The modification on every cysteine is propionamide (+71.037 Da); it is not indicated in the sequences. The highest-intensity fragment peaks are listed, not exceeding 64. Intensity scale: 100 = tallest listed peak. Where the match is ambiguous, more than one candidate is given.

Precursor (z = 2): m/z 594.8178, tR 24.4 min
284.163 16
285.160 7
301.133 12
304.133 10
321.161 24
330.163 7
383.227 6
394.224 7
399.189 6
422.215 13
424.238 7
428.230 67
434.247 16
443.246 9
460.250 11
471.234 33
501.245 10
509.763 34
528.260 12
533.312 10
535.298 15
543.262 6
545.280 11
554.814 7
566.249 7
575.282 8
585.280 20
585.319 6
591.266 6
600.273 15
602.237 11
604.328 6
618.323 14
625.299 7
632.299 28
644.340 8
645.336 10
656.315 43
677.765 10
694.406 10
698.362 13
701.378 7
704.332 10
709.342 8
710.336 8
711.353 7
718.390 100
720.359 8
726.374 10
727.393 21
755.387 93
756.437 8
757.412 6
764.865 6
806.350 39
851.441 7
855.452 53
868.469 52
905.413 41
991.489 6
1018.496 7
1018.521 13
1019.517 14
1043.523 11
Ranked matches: {"GLYHGQVLCK": "firm"}
Bond coverage: 7 of 9
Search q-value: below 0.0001
Organism: Homo sapiens
Observed mass: 1187.621 Da
Peptide ends: one end was not made by the enzyme
Order not fixed by the main ion series: G1-L2, C9-K10
What each peak is: y2 = 321.161, y3 = 434.247, y4 = 533.312, y6 = 718.390, y7 = 855.452, y7++ = 428.230, y8 = 1018.521, y8++ = 509.763, b4 = 471.234, b5 = 528.260, b6 = 656.315, b7 = 755.387, b8 = 868.469, y2-NH3 = 304.133, y5-NH3 = 644.340, y6-NH3 = 701.378, y8-NH3++ = 501.245, b8-NH3 = 851.441, a7 = 727.393, int. YH = 301.133, int. HGQV = 422.215, y8 isotope = 1019.517

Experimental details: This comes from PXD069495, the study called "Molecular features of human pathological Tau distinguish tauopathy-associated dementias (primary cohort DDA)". The sample material stems from Homo sapiens. Sample details: material: cerebral cortex; clinical group: chronic traumatic encephalopathy; extract: sarkosyl-insoluble fraction. Protease for the digest: trypsin. Acquisition instrument: timsTOF Pro.